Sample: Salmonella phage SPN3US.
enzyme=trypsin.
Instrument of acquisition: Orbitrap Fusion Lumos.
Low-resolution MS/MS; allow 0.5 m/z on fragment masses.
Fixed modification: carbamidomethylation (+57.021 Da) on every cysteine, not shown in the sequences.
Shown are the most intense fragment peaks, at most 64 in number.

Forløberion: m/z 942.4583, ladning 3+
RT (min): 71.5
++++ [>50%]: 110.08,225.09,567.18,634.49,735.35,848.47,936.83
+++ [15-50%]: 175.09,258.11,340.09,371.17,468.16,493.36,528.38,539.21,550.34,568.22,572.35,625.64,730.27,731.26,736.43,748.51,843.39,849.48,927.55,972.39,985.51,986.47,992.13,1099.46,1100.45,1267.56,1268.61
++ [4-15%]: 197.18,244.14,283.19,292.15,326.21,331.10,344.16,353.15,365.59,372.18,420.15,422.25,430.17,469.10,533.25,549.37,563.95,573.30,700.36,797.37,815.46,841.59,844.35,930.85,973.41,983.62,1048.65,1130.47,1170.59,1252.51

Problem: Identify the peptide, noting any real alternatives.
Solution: HSDQVYIETAADNNPANHLYGNILR, almost certain, 99%

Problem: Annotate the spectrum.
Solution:
110.08: imm(H)
175.09: y1+
225.09: b2+
258.11: y4++
340.09: b3+
365.59: b6++
422.25: b7++
468.16: b4+
469.10: b4+ isotope
493.36: y8++
539.21: a5+
567.18: b5+
568.22: b5+ isotope
572.35: y5+
573.30: y5+ isotope
634.49: y11++
730.27: b6+
731.26: b6+ isotope
735.35: y6+
736.43: y6+ isotope
748.51: y13++
841.59: y15++
843.39: b7+
844.35: b7+ isotope
848.47: y7+
849.48: y7+ isotope
927.55: y17++
972.39: b8+
973.41: b8+ isotope
985.51: y8+
986.47: y8+ isotope
992.13: y18++
1048.65: y19++
1099.46: y9+
1100.45: y9+ isotope
1130.47: y20++
1170.59: y10+
1267.56: y11+
1268.61: y11+ isotope

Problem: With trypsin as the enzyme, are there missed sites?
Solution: There are none.

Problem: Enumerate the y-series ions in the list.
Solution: y1, y4, y5, y6, y7, y8, y9, y10, y11, y13, y15, y17, y18, y19 and y20.

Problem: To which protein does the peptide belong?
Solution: Putative GCN5-related N-acetyltransferase (SPN3US_0104, G5DEJ7), residues 251 to 275.